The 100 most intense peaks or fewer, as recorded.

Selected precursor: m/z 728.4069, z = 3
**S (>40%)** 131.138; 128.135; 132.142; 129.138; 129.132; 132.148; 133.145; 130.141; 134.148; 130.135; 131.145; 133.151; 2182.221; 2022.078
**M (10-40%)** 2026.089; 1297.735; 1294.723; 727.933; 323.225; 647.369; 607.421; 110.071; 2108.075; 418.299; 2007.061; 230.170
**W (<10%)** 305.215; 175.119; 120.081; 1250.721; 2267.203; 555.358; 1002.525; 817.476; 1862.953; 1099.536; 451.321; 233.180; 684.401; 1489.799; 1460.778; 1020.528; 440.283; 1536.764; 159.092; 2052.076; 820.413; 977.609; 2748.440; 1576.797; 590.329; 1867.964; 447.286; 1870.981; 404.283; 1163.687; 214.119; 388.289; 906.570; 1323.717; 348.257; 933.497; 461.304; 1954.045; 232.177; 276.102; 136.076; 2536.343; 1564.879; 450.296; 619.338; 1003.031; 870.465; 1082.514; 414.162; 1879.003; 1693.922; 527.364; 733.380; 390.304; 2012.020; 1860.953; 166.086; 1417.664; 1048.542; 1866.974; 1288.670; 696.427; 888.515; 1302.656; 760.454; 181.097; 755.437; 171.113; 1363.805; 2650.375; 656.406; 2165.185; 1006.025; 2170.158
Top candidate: (tmtpro)-GQENSLSWAALDK(tmtpro)R
Confidence in the match: fairly high, 90%
Calculated monoisotopic mass: 2182.1992 Da | Precursor error: -0.1 ppm | Explained intensity: 66% | Bonds covered: 10 of 13 | Source protein: 5'-3' exoribonuclease 1 (Xrn1, D4ABN8) | Protein's organism: Rattus norvegicus | Order not fixed by the main ion series: G1-Q2, A10-D12
Annotation: 128.135 [reporter ion]; 129.132 [reporter ion]; 129.138 [reporter ion]; 130.135 [reporter ion]; 130.141 [reporter ion]; 131.138 [reporter ion]; 131.145 [reporter ion]; 132.142 [reporter ion]; 132.148 [reporter ion]; 133.145 [reporter ion]; 133.151 [reporter ion]; 134.148 [reporter ion]; 159.092 [imm(W)]; 175.119 [y1]; 305.215 [tag ion]; 607.421 [y2]; 619.338 [b3]; 733.380 [b4]; 820.413 [b5]; 906.570 [y5]; 933.497 [b6]; 977.609 [y6]; 1002.525 [b7-H2O]; 1020.528 [b7]; 1163.687 [y7]; 1250.721 [y8]; 1363.805 [y9]; 1564.879 [y11]; 1576.797 [b12]; 1693.922 [y12]

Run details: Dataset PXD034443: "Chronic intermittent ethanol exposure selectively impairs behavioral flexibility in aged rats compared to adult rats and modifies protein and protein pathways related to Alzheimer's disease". The sample was obtained from Rattus norvegicus. Conditions of this sample: material: hippocampus; time: aged (70 weeks old at start); tmt mix: ethanol gavage and water gavage rats; fraction: 6. Digestion of the proteins employed trypsin. The instrument used was Q Exactive HF.